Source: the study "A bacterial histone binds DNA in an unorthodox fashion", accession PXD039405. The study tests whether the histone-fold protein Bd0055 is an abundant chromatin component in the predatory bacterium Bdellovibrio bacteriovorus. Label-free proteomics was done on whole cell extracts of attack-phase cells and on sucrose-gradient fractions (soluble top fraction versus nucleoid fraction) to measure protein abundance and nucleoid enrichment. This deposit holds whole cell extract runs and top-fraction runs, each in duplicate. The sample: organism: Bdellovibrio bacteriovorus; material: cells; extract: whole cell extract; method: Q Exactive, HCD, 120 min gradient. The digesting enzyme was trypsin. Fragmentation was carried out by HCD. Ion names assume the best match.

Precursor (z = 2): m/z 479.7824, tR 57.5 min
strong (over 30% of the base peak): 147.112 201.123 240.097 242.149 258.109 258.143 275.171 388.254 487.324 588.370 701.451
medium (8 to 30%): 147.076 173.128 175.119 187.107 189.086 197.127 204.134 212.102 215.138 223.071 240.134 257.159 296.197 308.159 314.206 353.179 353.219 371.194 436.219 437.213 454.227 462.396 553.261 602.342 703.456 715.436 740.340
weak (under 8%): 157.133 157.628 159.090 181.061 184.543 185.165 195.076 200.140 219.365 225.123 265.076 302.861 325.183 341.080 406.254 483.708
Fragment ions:
- y1, 147.112
- int. TV-CO, 173.128
- int. IT-H2O, 197.127
- int. TV, 201.123
- int. IT, 215.138
- b2-H2O, 240.097
- int. QI, 242.149
- y2-H2O, 257.159
- b2, 258.109
- y2-NH3, 258.143
- y2, 275.171
- int. ITV-H2O, 296.197
- int. ITV, 314.206
- b3-H2O, 353.179
- b3, 371.194
- y3, 388.254
- y7-H2O++, 406.254
- b4-H2O, 454.227
- y4, 487.324
- y5, 588.370
- y6, 701.451
Match: EQITVIQK (confidence 0.99)
Modifications: none; Error: +0.8 ppm; Intensity explained: 70%; Bonds covered: 6 of 7